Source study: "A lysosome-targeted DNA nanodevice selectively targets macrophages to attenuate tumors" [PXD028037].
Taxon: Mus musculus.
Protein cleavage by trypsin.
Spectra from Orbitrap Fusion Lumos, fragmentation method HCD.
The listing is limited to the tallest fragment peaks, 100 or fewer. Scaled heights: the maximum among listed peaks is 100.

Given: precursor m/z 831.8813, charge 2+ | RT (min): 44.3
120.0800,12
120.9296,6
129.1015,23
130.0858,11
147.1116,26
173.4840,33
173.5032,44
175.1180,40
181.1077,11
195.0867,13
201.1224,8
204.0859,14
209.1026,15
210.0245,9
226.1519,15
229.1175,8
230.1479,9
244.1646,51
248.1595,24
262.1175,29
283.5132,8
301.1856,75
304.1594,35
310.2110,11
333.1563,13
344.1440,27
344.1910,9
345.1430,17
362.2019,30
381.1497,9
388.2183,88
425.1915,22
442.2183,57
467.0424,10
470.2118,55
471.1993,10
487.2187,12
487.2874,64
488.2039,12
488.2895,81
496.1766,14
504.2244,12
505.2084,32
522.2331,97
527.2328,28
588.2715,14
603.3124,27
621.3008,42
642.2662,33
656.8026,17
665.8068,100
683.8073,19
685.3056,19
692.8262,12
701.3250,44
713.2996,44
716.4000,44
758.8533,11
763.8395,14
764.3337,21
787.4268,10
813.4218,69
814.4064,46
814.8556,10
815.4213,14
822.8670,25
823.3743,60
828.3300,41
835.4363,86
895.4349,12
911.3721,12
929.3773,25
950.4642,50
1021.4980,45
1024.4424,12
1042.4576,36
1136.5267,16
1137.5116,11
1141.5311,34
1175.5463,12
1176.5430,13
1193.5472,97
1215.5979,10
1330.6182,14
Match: FNAHGDAN(deam)TIVC(cam)NTK
Est. probability: 0.99
Calculated mass: 1661.7468 Da; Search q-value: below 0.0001; Order not fixed by the main ion series: F1-N2
Peaks accounted for:
147.11  y1
248.16  y2
362.20  y3
522.23  y4
621.30  y5
835.44  y7
950.46  y8
1021.50  y9
1136.53  y10
1193.55  y11
1330.62  y12
665.81  y12++
701.33  y13++
262.12  b2
333.16  b3
470.21  b4
527.23  b5
642.27  b6
713.30  b7
828.33  b8
929.38  b9
1042.46  b10
1141.53  b11
129.10  y1-H2O
130.09  y1-NH3
230.15  y2-H2O
344.19  y3-H2O
504.22  y4-H2O
505.21  y4-NH3
1175.55  y11-H2O
588.27  y11-H2O++
656.80  y12-H2O++
911.37  b9-H2O
1024.44  b10-H2O
442.22  a4
685.31  a7
822.87  p-H2O++
823.37  p-NH3++
181.11  internal AH-CO
195.09  internal HG
209.10  internal AH
381.15  internal AHGD
120.08  immonium F
1176.54  y11-H2O iso1